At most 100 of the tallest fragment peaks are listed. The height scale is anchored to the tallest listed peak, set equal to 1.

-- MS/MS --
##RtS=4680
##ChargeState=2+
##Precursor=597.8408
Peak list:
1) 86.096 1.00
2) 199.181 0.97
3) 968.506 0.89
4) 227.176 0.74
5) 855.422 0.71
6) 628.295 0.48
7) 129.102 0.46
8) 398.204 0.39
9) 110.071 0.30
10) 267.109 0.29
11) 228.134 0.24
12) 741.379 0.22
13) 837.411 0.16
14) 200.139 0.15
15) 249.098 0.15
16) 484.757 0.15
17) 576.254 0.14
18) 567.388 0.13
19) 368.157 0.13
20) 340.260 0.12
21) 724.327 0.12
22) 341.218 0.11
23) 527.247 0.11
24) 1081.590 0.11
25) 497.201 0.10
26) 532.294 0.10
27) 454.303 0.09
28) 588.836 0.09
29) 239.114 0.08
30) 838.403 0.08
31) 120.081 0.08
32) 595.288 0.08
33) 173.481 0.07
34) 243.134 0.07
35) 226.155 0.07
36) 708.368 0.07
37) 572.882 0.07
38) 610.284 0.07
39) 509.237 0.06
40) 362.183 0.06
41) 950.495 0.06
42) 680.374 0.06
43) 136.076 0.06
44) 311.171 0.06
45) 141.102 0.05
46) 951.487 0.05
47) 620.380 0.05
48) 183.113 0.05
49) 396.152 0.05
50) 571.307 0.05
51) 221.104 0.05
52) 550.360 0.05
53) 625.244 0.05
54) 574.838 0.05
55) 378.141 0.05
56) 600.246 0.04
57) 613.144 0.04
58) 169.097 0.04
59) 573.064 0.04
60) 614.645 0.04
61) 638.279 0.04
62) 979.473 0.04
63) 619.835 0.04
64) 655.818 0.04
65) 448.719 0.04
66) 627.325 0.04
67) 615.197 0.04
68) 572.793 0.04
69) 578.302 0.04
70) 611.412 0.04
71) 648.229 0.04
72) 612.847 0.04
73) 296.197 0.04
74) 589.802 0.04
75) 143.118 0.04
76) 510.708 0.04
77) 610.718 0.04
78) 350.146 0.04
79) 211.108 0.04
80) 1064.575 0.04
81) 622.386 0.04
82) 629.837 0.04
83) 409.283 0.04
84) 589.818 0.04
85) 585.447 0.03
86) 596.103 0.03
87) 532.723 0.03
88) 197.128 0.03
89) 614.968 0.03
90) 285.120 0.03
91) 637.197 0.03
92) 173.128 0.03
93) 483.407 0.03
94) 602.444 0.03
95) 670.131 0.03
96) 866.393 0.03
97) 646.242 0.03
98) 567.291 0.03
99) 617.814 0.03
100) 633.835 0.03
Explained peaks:
398.20 y3 +HEL
527.25 y4 +E
628.30 y5 +T
741.38 y6 +I
855.42 y7 +N
968.51 y8 +I
484.76 y8++
1081.59 y9 +L
227.18 b2 +LL
340.26 b3 +I
454.30 b4 +N
567.39 b5 +I
532.29 b9++
243.13 y2-H2O
509.24 y4-H2O
610.28 y5-H2O
837.41 y7-H2O
838.40 y7-NH3
950.50 y8-H2O
951.49 y8-NH3
550.36 b5-NH3
199.18 a2
588.84 parent-H2O++
200.14 int. IN-CO
228.13 int. IN
239.11 int. EH-CO
249.10 int. EH-H2O
267.11 int. EH
341.22 int. LIN
350.15 int. TEH-H2O
368.16 int. TEH
378.14 int. EHE-H2O
396.15 int. EHE
497.20 int. TEHE
86.10 immonium L/I
110.07 immonium H
First choice: LLINITEHEL
Match probability: 0.99
Molecular formula: C54H91N13O17 | Monoisotopic mass: 1193.6656 Da | Backbone bonds with an ion: 8 of 9 | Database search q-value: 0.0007 | Precursor neutral mass: 1193.667 Da | Order taken from the database: H8-E9

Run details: The material is from Homo sapiens. Sample details: run type: fraction series; strain: SK-N-MC expressing HLA-A*02:01; material: cells; health: Ewing sarcoma; treatment: interferon gamma; dose: 100 IU/mL; time: 24 h; extract: HLA class I peptides (bb7.2 immunoprecipitation); fraction: 9. The experiment did not involve protease digestion of the sample. Instrument: Orbitrap Fusion, HCD.